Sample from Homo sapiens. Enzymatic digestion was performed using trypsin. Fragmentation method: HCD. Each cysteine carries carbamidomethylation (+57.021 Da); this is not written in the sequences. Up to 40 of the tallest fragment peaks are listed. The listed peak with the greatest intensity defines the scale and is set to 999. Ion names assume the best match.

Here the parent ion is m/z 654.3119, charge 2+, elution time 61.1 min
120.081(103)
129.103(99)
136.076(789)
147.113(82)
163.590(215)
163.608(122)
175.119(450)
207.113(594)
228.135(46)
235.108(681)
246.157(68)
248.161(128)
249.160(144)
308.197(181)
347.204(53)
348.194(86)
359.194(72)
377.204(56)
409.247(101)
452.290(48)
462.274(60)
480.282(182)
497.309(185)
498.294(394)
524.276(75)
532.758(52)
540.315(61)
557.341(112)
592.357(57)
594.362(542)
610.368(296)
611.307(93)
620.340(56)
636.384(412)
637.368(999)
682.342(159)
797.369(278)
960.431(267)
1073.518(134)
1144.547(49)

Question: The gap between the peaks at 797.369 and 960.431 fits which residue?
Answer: Gap: 163.062 | Match: tyrosine (Y) | Residue mass: 163.063

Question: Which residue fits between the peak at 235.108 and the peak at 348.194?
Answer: Gap of 113.086 observed, consistent with residue mass 113.084 for leucine or isoleucine (L/I).

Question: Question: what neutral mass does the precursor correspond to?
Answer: Multiplying (m/z − 1.00728) by 2 gives a neutral mass of 1306.609 Da.

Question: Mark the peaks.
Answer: 120.08 Imm-F, 129.10 y1-H2O, 136.08 Imm-Y, 147.11 y1, 207.11 a2, 235.11 b2, 248.16 y2, 348.19 b3, 359.19 y3-H2O, 377.20 y3, 524.28 y4, 611.31 y5, 682.34 y6, 797.37 y7, 960.43 y8, 1073.52 y9, 1144.55 y10

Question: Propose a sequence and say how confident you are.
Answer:
* YALYDASFETK [almost certain, 99%]

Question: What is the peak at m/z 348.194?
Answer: The peak at m/z 348.194 comes from b3, that is, the first 3 residues (YAL), charge 1+.